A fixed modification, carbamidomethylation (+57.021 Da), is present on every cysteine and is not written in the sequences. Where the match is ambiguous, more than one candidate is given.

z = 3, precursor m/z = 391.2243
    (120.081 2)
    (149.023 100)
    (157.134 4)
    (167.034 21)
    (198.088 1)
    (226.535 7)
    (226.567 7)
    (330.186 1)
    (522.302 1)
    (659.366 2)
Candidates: {"AIGSALHSLFR": 0.60}
Peak annotations:
y4 522.302
y5 659.366
y5^2 330.186
a2 157.134
immonium F 120.081

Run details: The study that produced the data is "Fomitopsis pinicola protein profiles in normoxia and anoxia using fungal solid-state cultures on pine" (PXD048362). The origin of the sample is Fomitopsis pinicola. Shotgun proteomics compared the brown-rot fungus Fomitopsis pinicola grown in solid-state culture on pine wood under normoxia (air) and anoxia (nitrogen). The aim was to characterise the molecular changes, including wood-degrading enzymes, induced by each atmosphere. Protein digestion was performed with trypsin. The spectra were recorded on Orbitrap Exploris 480.